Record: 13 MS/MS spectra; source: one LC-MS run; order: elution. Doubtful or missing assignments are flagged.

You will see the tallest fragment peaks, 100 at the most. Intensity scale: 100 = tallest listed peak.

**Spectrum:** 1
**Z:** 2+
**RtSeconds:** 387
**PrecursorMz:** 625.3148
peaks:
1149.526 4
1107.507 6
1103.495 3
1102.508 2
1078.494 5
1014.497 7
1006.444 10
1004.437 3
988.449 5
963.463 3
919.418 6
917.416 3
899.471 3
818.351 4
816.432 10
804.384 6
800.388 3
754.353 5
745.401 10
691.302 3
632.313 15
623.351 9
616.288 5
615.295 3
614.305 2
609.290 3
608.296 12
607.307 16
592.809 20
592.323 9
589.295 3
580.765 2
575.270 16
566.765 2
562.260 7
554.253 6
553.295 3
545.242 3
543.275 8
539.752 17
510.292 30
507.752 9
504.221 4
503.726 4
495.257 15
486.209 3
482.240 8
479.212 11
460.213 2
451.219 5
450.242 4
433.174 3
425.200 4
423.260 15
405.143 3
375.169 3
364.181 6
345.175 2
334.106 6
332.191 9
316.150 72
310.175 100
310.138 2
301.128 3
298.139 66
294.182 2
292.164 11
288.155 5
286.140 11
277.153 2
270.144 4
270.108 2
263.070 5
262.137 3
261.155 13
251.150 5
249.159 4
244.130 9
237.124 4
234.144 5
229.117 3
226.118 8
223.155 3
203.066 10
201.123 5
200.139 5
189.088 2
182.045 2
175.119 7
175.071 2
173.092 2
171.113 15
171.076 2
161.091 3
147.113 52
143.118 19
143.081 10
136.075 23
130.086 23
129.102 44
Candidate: KDMRSHYNAK
ID confidence: 65%
Alternatives: something unlisted 35%
Assigned peaks:
* 129.10 = y1-H2O
* 130.09 = y1-NH3
* 136.08 = imm Y
* 147.11 = y1
* 200.14 = y2-H2O
* 201.12 = y2-NH3
* 226.12 = b2-H2O
* 244.13 = b2
* 332.19 = y3
* 375.17 = b3
* 495.26 = y4
* 615.30 = y5-NH3
* 632.31 = y5
* 1103.50 = b9
Apparently also in the isolation window: VADM(ox)ALHYANK, charge 2, m/z 624.80; its peaks: b2 171.11, y2 261.16, b3 286.14, b4 433.17, y6 745.40, b7 754.35, y7 816.43, b8 917.42, b9 988.45, y9 1078.49, y10 1149.53

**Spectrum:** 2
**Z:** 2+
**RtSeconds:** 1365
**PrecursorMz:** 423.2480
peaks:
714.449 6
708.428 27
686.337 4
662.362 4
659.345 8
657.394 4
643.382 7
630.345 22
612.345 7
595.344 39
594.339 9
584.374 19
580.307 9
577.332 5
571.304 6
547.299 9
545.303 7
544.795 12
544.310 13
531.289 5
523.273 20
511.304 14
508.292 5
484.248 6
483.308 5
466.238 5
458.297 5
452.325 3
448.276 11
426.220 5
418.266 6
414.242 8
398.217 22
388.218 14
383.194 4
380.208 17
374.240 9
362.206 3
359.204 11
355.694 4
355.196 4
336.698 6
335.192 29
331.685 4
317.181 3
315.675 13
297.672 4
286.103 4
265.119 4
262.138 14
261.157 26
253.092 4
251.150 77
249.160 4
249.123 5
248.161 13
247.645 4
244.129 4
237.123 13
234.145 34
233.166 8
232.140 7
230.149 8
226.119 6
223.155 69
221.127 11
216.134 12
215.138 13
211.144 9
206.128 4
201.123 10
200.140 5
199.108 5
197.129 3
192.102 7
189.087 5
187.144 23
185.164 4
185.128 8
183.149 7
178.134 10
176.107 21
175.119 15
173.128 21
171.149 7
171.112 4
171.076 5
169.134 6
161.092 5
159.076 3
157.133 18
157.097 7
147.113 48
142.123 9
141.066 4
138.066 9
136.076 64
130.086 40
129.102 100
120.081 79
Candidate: HLFLTSK
ID confidence: 90%
Elemental formula: C40H64N10O10
Assigned peaks:
* 120.08 = imm F
* 129.10 = y1-H2O
* 130.09 = y1-NH3
* 147.11 = y1
* 161.09 = int(TS-CO)
* 171.08 = int(TS-H2O)
* 187.14 = int(LT-CO)
* 189.09 = int(TS)
* 197.13 = int(LT-H2O)
* 215.14 = int(LT)
* 216.13 = y2-H2O
* 223.16 = a2
* 233.17 = int(LF-CO)
* 234.15 = y2
* 251.15 = b2
* 261.16 = int(LF)
* 297.67 = b5-H2O(2+)
* 317.18 = y3-H2O
* 335.19 = y3
* 362.21 = int(FLT)
* 380.21 = b3-H2O
* 398.22 = b3
* 414.24 = parent-H2O(2+)
* 448.28 = y4
* 483.31 = a4
* 511.30 = b4
* 577.33 = y5-H2O
* 594.34 = b5-H2O
* 595.34 = y5
* 612.35 = b5
* 708.43 = y6

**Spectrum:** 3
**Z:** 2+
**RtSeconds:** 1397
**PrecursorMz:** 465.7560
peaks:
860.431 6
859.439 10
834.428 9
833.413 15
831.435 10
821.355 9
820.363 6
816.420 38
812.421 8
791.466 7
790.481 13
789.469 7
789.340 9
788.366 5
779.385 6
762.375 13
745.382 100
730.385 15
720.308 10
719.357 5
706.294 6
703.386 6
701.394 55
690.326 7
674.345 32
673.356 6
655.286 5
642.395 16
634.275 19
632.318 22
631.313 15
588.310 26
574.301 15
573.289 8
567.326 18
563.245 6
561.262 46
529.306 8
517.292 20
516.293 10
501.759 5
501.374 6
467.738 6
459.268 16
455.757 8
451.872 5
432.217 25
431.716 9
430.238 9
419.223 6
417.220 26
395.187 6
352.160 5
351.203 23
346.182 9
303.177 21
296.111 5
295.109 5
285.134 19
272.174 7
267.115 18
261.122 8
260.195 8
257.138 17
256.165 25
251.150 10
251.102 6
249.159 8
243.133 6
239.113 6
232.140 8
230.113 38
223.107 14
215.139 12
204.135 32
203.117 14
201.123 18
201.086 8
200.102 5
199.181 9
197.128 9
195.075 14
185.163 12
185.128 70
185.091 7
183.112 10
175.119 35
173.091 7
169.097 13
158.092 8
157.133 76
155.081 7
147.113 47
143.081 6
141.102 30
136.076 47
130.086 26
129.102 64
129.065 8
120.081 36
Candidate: TQLEINGR
ID confidence: 90%
Elemental formula: C38H67N13O14
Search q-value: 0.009
Assigned peaks:
* 158.09 = y1-NH3
* 175.12 = y1
* 230.11 = b2
* 232.14 = y2
* 346.18 = y3
* 351.20 = y6(2+)
* 459.27 = y4
* 588.31 = y5
* 701.39 = y6
* 812.42 = y7-NH3
Apparently also in the isolation window: LAALEEQR, charge 2, m/z 465.26; its peaks: b2 185.13, b3 256.17, y2 303.18, y3 432.22, y4 561.26, y5 674.35, y6 745.38, y7 816.42

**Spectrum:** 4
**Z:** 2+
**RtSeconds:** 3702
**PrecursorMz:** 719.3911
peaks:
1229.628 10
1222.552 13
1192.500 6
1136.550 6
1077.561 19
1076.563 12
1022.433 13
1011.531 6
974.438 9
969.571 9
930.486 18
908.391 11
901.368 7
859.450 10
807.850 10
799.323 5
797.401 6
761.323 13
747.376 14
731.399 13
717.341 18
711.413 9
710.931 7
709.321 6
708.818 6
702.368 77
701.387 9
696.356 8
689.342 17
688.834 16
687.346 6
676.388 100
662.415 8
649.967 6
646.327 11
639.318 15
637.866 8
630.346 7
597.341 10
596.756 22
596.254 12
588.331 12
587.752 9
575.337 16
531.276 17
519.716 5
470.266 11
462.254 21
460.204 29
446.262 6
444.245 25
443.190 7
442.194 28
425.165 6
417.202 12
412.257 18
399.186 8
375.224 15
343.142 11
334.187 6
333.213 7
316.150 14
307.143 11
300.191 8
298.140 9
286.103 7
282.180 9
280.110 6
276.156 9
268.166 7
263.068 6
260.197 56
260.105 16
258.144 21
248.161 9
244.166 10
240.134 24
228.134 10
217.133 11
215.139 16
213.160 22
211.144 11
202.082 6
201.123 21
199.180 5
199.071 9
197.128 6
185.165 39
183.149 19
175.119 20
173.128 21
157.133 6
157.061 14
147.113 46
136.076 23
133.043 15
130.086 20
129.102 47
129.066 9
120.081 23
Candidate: unassigned

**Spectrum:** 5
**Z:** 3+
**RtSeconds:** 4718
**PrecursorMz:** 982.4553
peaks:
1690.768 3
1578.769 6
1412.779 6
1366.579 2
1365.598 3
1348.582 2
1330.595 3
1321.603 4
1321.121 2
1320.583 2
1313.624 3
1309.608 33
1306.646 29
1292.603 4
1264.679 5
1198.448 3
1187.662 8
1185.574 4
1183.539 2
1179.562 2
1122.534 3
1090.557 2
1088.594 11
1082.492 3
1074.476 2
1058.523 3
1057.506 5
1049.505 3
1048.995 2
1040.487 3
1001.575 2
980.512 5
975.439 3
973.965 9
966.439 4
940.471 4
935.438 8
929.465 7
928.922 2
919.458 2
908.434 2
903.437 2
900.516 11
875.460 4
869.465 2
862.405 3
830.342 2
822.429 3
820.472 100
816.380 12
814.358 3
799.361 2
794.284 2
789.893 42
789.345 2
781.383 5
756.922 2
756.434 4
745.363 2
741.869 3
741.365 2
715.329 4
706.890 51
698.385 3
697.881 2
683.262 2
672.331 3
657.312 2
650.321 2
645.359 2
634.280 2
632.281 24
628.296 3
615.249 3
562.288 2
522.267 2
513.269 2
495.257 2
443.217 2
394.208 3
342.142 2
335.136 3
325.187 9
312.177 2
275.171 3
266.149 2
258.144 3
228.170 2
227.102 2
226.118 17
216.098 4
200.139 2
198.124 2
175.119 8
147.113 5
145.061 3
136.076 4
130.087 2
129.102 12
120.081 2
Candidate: unassigned

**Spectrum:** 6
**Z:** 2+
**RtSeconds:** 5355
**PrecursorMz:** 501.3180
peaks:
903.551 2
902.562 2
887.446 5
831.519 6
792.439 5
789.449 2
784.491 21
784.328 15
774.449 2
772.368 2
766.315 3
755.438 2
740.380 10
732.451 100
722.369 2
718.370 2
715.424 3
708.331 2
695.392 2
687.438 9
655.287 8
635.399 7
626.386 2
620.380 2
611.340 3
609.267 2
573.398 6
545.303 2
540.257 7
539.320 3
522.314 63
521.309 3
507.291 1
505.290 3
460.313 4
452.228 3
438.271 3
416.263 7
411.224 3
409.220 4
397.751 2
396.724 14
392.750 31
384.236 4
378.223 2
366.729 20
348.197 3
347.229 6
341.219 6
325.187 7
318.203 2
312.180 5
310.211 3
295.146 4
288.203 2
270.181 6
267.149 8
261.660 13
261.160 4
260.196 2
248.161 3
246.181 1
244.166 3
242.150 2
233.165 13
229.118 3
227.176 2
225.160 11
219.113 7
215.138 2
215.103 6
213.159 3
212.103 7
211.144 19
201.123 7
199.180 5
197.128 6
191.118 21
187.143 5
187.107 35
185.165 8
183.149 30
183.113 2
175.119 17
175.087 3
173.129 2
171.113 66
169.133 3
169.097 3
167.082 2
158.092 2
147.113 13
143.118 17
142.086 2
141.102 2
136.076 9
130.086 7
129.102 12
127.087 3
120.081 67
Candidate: IVESLSLLK
ID confidence: 40%
Alternatives: something unlisted 60%
Assigned peaks:
* 129.10 = y1-H2O
* 130.09 = y1-NH3
* 147.11 = y1
* 185.17 = a2
* 213.16 = b2
* 260.20 = y2
* 411.22 = b4-H2O
* 460.31 = y4
* 573.40 = y5
* 611.34 = b6-H2O

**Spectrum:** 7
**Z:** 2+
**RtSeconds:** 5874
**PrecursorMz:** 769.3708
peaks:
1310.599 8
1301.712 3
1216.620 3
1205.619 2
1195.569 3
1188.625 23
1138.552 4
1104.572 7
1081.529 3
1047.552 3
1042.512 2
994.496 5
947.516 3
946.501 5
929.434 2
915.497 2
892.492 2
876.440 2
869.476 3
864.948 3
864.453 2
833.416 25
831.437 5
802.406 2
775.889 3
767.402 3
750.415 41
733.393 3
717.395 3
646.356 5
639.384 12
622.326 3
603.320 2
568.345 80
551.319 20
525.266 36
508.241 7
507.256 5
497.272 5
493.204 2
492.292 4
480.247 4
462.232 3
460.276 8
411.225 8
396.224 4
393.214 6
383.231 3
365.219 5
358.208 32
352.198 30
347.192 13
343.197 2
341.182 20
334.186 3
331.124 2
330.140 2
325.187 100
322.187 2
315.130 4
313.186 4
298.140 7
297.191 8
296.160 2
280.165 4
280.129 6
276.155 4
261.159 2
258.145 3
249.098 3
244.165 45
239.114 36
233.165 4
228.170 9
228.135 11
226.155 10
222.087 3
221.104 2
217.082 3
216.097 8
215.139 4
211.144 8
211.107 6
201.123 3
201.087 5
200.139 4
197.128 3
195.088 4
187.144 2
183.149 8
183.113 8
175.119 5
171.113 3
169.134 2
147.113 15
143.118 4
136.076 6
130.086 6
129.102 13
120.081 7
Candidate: no peptide assigned

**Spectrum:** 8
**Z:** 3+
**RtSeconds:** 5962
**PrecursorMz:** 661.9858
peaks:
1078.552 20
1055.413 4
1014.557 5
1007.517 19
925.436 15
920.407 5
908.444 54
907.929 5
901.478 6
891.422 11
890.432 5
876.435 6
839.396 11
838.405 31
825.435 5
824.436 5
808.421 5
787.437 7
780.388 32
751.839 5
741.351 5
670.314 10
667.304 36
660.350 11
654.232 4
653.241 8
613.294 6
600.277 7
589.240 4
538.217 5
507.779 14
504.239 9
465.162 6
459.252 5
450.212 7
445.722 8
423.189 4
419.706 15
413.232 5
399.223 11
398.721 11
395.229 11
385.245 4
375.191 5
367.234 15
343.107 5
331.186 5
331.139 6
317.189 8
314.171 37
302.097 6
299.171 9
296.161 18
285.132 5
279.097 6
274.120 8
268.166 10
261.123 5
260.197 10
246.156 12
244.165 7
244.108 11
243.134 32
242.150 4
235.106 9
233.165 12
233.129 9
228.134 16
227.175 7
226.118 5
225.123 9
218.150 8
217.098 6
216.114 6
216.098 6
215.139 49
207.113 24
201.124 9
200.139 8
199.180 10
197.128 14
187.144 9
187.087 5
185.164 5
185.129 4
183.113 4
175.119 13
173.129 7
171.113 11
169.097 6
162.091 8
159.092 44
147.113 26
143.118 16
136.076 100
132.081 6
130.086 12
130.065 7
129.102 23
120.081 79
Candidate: no reliable match

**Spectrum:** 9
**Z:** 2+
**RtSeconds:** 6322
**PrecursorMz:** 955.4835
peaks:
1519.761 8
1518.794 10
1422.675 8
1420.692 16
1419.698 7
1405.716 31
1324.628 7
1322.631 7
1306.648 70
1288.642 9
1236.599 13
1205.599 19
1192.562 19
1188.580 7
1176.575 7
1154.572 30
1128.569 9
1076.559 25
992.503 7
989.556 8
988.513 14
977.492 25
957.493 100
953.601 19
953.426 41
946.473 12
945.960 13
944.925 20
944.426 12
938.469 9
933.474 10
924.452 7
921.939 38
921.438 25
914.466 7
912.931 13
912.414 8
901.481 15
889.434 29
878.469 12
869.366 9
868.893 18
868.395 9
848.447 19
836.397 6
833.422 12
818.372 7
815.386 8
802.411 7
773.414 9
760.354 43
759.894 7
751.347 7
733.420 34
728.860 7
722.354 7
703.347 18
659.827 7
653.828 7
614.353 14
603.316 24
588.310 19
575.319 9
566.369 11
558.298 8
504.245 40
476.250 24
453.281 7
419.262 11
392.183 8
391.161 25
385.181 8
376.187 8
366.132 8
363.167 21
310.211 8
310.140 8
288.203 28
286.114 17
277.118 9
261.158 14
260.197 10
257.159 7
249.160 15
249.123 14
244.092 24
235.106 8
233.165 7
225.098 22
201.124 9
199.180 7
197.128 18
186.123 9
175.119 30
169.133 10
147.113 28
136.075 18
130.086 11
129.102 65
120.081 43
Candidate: no peptide assigned

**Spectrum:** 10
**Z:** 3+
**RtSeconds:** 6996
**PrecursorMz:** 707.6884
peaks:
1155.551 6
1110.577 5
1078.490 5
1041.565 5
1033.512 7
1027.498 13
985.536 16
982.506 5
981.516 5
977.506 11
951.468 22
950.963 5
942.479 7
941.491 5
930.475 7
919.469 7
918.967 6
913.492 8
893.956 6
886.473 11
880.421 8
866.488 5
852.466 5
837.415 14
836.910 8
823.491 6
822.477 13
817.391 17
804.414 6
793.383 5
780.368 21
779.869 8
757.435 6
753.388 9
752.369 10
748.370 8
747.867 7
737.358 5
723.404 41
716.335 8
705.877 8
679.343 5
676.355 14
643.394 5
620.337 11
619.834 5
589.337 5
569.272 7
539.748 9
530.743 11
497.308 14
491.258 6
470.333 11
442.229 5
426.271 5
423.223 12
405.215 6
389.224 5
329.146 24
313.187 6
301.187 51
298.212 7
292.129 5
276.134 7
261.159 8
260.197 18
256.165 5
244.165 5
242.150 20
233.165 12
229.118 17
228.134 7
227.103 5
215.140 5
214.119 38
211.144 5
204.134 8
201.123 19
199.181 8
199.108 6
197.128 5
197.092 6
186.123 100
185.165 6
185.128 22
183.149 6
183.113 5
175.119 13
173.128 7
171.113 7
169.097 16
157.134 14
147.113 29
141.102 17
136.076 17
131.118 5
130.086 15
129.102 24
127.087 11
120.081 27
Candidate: IGPQHQAGSDSLLTGM(ox)AFFK
ID confidence: 80%
Alternatives: something unlisted 20%
Assigned peaks:
* 120.08 = imm F
* 129.10 = y1-H2O
* 130.09 = y1-NH3
* 147.11 = y1
* 171.11 = b2
* 530.74 = b11-H2O(2+)
* 539.75 = b11(2+)
* 753.39 = y7-CH4SO
* 817.39 = y7
* 930.48 = y8
* 1078.49 = b11

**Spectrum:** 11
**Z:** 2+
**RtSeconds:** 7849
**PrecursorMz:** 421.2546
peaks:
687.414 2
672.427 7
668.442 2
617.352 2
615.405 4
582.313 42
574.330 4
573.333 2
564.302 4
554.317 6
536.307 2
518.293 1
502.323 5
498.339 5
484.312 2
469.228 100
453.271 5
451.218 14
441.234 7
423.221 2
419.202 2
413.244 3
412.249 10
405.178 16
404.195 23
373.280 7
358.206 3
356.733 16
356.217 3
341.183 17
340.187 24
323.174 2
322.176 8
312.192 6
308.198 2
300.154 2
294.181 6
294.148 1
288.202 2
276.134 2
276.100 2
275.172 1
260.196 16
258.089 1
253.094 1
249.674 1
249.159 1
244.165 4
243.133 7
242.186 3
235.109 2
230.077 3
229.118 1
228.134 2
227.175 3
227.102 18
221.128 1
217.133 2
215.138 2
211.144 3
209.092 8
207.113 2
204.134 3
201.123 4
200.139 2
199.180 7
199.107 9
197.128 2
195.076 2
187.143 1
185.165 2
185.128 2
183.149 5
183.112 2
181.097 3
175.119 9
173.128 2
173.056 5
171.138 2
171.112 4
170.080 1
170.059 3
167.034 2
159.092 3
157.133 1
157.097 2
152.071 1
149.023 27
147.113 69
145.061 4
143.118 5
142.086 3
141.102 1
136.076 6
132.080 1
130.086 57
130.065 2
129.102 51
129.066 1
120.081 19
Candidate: EPLELLK
ID confidence: 55%
Alternatives: something unlisted 45%
Assigned peaks:
* 129.10 = y1-H2O
* 130.09 = y1-NH3
* 147.11 = y1
* 183.15 = int(PL-CO)
* 199.11 = a2
* 199.18 = int(LL-CO)
* 209.09 = b2-H2O
* 211.14 = int(PL)
* 215.14 = int(LE-CO)
* 227.10 = b2
* 227.18 = int(LL)
* 242.19 = y2-H2O
* 243.13 = int(LE)
* 260.20 = y2
* 312.19 = a3
* 322.18 = b3-H2O
* 340.19 = b3
* 356.22 = int(LEL)
* 356.73 = y6(2+)
* 373.28 = y3
* 412.25 = parent-H2O(2+)
* 441.23 = a4
* 451.22 = b4-H2O
* 453.27 = int(PLEL)
* 469.23 = b4
* 484.31 = y4-H2O
* 502.32 = y4
* 554.32 = a5
* 564.30 = b5-H2O
* 582.31 = b5
* 615.41 = y5

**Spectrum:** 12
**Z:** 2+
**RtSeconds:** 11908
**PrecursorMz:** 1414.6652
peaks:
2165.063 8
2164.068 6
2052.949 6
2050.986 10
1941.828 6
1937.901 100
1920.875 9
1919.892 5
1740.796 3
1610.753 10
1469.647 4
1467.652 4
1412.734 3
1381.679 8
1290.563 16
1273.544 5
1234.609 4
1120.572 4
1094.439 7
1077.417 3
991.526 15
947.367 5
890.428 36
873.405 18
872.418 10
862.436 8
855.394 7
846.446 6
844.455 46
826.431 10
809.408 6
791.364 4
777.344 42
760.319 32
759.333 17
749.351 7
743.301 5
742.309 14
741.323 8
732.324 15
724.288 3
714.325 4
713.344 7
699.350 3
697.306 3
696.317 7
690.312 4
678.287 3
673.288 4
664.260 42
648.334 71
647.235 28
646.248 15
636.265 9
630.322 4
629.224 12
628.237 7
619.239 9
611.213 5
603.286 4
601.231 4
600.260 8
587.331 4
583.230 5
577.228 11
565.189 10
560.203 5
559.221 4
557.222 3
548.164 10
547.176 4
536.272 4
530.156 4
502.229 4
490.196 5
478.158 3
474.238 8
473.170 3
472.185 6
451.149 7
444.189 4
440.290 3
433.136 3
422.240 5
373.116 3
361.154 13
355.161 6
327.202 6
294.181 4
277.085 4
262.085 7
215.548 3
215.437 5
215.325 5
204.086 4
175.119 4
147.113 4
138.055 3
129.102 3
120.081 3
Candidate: no reliable match

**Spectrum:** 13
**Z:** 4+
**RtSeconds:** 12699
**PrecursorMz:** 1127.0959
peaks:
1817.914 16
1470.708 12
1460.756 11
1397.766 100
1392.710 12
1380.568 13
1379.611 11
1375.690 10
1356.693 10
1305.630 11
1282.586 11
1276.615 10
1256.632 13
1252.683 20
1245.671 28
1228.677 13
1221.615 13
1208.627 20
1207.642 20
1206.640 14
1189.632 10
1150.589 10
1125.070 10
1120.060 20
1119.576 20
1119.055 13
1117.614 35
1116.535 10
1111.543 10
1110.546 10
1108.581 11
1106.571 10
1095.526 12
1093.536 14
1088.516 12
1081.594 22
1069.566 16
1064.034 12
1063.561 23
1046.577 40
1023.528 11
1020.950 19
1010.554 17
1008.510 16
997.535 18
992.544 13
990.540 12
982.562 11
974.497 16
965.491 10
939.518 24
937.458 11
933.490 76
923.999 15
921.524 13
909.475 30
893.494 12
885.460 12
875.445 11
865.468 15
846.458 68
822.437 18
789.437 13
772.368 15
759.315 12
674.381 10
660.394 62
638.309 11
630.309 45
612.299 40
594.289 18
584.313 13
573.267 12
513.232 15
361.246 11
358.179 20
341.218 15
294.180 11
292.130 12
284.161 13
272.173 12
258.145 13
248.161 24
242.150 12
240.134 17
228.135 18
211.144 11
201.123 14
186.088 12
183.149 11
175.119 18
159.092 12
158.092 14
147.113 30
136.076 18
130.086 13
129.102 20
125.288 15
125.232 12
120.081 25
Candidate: unassigned

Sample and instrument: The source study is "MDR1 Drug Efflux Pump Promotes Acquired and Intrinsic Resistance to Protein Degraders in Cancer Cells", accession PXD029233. The specimen is from Homo sapiens. Proteins were cut into peptides with trypsin. Precursor fragmentation: HCD.